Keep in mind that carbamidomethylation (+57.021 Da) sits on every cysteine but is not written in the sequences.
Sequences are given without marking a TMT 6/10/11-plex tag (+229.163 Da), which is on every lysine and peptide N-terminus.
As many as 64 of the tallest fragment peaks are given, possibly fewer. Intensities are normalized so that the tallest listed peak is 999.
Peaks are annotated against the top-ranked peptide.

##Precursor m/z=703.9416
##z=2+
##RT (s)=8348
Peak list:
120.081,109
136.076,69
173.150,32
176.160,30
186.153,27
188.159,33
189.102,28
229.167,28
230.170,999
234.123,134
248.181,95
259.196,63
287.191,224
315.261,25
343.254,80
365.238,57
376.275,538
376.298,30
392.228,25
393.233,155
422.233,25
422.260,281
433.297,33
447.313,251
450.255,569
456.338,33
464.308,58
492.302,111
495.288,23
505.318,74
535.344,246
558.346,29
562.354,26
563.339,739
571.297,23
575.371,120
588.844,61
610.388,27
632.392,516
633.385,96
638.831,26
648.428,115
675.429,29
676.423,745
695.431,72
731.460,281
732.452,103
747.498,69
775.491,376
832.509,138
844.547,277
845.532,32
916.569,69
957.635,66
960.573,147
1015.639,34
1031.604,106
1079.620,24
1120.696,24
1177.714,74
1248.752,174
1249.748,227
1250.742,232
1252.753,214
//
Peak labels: y1 (376.275), y2 (447.313), y3 (575.371), y4 (632.392), y5 (731.460), y6 (844.547), y7 (957.635), y8 (1120.696), b1 (287.191), b2 (450.255), b3 (563.339), b4 (676.423), b5 (775.491), b6 (832.509), b7 (960.573), b8 (1031.604), y3-NH3 (558.346), a1 (259.196), a2 (422.260), a3 (535.344), a4 (648.428), a5 (747.498), prec-NH3^2+ (695.431), imm Y (136.076), intact tag (230.170)
Ranking:
1. GYILVGQAK - confident
Molecular formula: C60[13C]8H113N13[15N]2O16 | Monoisotopic mass: 1405.8699 Da | Mass error: -0.9 ppm | Intensity explained: 72% | Bond coverage: 8 of 8 | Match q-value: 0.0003 | Protein: C4b-binding protein alpha chain (C4BPA, P04003) | Location: 457-465 | Taxon: Homo sapiens | Measured neutral mass: 1405.869 Da | Stretches of unproven order: none

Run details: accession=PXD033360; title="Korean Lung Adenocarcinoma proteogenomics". Biological source: Homo sapiens. Conditions of this sample: material: lung tissue; clinical group: never-smoker lung adenocarcinoma without EGFR or ALK alteration; extract: tryptic peptides, high-pH reversed-phase fraction, global proteome; fraction: 12. Proteins were proteolysed with trypsin. Tandem mass spectra were obtained on Q Exactive by means of HCD fragmentation.